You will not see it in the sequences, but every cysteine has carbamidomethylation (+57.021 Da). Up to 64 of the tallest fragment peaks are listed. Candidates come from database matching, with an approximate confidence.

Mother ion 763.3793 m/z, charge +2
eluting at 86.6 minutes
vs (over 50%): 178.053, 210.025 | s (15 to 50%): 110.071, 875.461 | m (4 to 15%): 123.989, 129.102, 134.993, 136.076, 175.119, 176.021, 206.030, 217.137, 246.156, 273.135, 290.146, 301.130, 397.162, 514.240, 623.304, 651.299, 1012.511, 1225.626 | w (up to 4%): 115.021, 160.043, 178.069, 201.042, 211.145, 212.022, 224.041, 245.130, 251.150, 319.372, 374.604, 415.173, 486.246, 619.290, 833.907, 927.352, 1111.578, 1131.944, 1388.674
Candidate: HYNVHPLIFDDR
Estimated probability: 0.99
Chemical formula: C70H100N20O19
Theoretical neutral mass: 1524.7474 Da
Error: -2.2 ppm
Explained intensity: 38%
Backbone bonds with an ion: 7 of 11
Protein: TRUD domain-containing protein (LtaPh_1112700, A0A640KAZ6)
Species: Leishmania tarentolae
Observed mass: 1524.744 Da
Residues whose order the peaks leave open: P6-D10
Identified fragments: 175.119 is y1, 290.146 is y2, 875.461 is y7, 1012.511 is y8, 1111.578 is y9, 1225.626 is y10, 1388.674 is y11, 301.130 is b2, 415.173 is b3, 514.240 is b4, 651.299 is b5, 397.162 is b3-H2O, 273.135 is a2, 486.246 is a4, 623.304 is a5, 110.071 is Imm-H, 136.076 is Imm-Y

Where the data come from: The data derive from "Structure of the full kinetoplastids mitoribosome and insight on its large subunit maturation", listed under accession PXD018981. The study's record names Leishmania tarentolae and Trypanosoma cruzi cruzi. Digest: trypsin. Data were collected with HCD fragmentation on Q Exactive.